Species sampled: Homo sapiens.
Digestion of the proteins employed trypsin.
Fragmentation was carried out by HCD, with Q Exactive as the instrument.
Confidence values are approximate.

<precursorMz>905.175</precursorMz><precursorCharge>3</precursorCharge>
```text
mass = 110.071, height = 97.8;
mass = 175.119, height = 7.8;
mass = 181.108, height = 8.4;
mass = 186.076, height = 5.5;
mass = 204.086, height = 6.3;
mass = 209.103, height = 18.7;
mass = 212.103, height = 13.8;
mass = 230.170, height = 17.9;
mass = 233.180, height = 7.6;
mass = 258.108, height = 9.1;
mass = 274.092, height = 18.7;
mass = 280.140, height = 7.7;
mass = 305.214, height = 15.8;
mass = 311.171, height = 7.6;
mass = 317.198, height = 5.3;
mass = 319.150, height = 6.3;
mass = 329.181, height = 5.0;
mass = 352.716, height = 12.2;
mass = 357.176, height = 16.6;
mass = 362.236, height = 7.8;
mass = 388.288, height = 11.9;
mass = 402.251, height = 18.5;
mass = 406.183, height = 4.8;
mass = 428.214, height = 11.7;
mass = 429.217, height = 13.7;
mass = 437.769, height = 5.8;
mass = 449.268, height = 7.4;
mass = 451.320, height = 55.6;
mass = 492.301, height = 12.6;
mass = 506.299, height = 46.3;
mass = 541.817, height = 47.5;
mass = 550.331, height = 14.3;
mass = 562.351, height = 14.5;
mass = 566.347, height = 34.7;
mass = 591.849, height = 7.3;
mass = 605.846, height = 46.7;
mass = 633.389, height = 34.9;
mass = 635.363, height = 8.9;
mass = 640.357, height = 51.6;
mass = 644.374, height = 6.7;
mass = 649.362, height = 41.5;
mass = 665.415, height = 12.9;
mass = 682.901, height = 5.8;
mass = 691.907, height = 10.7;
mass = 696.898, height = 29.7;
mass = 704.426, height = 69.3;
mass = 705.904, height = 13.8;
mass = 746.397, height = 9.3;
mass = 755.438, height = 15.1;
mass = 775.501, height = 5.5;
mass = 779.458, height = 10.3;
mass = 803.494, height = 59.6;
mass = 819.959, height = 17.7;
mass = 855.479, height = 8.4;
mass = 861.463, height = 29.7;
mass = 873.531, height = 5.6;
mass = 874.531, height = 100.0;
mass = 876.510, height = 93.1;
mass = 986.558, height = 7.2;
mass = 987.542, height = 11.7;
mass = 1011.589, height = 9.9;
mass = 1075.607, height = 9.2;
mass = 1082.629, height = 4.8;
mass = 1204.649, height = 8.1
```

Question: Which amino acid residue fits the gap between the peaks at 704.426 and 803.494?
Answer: Spacing 99.068 -> valine (V), residue mass 99.068.

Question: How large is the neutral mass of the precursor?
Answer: The neutral mass is 2712.503 Da, from (m/z − 1.00728) × 3.

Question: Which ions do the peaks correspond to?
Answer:
110.071	immonium H
181.108	int. AH-CO
209.103	int. AH
212.103	int. PN
280.140	int. AHA
305.214	intact tag
311.171	int. PNV
329.181	int. QSL
362.236	b1
428.214	int. VEAQ
449.268	b2
451.320	y1
506.299	b8(2+)
541.817	b9(2+)
562.351	b3
566.347	y2
605.846	b10(2+)
633.389	b4
640.357	b11-H2O(2+)
649.362	b11(2+)
665.415	y3
696.898	b12-H2O(2+)
704.426	b5
705.904	b12(2+)
755.438	b13(2+)
775.501	a6
779.458	y4
803.494	b6
819.959	b14(2+)
855.479	b15(2+)
874.531	b7
876.510	y5
986.558	y6-H2O
987.542	y6-NH3
1011.589	b8
1075.607	y7
1082.629	b9
1204.649	y8

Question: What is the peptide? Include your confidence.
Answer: (tmtpro)-GSLAAVAHAQSLVEAQPNVDK(tmtpro)
Confidence: 99%
Other possibilities: n/a

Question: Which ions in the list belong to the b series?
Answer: b1, b2, b3, b4, b5, b6, b7, b8, b9, b10, b11, b12, b13, b14 and b15.